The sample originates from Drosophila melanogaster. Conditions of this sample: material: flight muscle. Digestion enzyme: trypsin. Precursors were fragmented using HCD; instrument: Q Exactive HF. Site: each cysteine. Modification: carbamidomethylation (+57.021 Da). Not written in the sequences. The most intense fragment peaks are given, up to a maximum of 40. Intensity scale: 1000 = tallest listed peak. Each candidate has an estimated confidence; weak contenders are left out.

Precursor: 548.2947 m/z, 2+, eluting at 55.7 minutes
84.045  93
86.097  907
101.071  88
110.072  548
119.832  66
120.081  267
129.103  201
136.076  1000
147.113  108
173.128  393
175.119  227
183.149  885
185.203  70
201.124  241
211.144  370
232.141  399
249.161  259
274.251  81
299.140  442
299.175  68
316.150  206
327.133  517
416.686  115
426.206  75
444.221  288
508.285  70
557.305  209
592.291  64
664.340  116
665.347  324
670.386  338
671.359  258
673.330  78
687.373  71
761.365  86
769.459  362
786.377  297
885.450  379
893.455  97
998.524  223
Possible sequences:
1. YYVLLPDGR, 99%
PTMs: none; Molecular formula: C52H78N12O14; Monoisotopic mass: 1094.5760 Da; Share of listed intensity explained: 55%; Cleavages seen: 6 of 8; Species: Drosophila melanogaster
Assigned peaks: imm(L/I) (86.097), imm(Y) (136.076), y1 (175.119), LP-CO internal (183.149), LP internal (211.144), y2 (232.141), a2 (299.140), b2 (327.133), b3 (426.206), y4 (444.221), y5 (557.305), y6 (670.386), y7 (769.459)